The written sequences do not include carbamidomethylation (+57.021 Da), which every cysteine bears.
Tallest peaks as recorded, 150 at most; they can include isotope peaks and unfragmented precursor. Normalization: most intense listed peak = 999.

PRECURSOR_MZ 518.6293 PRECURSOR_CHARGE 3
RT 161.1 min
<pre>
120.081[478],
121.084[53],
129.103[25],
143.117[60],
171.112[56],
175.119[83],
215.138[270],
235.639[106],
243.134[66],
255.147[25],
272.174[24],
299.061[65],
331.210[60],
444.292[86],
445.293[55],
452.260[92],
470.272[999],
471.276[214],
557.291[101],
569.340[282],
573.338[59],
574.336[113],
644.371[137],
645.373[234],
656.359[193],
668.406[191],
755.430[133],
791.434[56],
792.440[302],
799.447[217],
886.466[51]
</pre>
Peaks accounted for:
y4 470.272
y5 569.340
y7 799.447
y4 M+1 471.276
b7 656.359
y6 668.406
b8 755.430
y4 2+ 235.639
b6 557.291
y4-H2O 452.260
y1 175.119
a2 143.117
b2 171.112
b9 886.466
y2-NH3 255.147
y2 272.174
Assignment: VAGVTEVVMVVPTPR 99%
Bonds covered: 9 of 14 | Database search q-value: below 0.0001 | Species: Pseudomonas putida | Neutral mass: 1552.866 Da

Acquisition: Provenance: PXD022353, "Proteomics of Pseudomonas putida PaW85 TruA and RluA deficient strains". Species of origin: Pseudomonas putida KT2440. Sample details: strain: PaW85 (KT2440 isogenic); material: whole cells; genotype: truA deletion; medium: M9 glucose + casamino acids; time: mid-log phase. Peptides were produced with trypsin as the protease. MS used: LTQ Orbitrap XL.